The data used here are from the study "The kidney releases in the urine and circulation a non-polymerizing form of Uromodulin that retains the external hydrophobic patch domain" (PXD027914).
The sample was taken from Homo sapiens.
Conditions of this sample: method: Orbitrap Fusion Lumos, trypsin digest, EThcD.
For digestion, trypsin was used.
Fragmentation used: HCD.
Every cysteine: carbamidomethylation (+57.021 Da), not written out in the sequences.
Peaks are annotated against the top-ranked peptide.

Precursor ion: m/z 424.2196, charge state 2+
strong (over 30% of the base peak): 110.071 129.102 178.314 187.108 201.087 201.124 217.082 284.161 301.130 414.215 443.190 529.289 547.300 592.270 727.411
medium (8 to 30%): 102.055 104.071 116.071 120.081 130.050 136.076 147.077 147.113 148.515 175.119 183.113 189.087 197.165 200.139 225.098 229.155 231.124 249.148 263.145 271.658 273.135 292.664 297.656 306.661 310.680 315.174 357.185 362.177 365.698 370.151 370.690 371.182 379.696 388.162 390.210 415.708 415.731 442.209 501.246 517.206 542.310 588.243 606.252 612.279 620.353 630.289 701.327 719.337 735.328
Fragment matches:
* 443.190 = y4
* 606.252 = y5 +Y
* 719.337 = y6 +L
* 542.310 = b4
* 271.658 = b4^2+
* 315.174 = b5^2+ +S
* 379.696 = b6^2+ +E
* 201.087 = y2-H2O
* 588.243 = y5-H2O
* 701.327 = y6-H2O
* 263.145 = b4-NH3^2+
* 306.661 = b5-NH3^2+
* 370.690 = b6-H2O^2+
* 371.182 = b6-NH3^2+
* 415.708 = p-NH3^2+
* 370.151 = internal-YHS-H2O
* 388.162 = internal-YHS
* 414.215 = internal-LYH
* 501.246 = internal-LYHS
* 517.206 = internal-YHSE
* 102.055 = Imm-E
* 110.071 = Imm-H
* 136.076 = Imm-Y
Top hit: KLYHSEA
Reliability: secure
Mods: none
Backbone bonds with an ion: 6 of 6
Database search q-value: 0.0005
Measured neutral mass: 846.425 Da
Cleavage: one end was not made by the enzyme
Order not shown by the fragments: none